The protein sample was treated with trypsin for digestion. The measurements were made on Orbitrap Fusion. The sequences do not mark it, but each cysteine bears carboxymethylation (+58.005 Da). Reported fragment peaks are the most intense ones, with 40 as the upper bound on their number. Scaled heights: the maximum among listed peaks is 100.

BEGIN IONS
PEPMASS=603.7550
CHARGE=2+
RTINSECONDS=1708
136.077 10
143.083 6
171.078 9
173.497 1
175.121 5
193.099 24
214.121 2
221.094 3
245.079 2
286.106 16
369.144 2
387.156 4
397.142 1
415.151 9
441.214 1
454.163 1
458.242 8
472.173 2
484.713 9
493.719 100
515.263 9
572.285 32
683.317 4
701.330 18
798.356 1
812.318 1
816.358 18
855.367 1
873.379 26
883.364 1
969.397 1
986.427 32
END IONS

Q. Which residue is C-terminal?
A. Arginine [R].

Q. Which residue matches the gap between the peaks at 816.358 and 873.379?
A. Delta = 57.021; match: glycine (G) (residue mass 57.021).

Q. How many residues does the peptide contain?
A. It has 12 residues.

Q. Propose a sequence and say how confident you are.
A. GYP(+15.99)GDEGGPGER [0.90]

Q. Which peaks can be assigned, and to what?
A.
136.08 → immonium Y
143.08 → internal P(+15.99)G-CO
171.08 → internal P(+15.99)G
175.12 → y1
193.10 → a2
221.09 → b2
245.08 → internal DE
286.11 → internal P(+15.99)GD
415.15 → internal P(+15.99)GDE
441.21 → y4-NH3
458.24 → y4
472.17 → internal P(+15.99)GDEG
484.71 → y10-H2O²⁺
493.72 → y10²⁺
515.26 → y5
572.29 → y6
683.32 → y7-H2O
701.33 → y7
816.36 → y8
855.37 → y9-H2O
873.38 → y9
969.40 → y10-NH3
986.43 → y10

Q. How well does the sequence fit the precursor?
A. Calculated m/z: 603.7547; error: +0.5 ppm.

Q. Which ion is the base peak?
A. The ion observed at m/z 493.719 is y10²⁺. It represents the last 10 residues (PGDEGGPGER), charge 2+.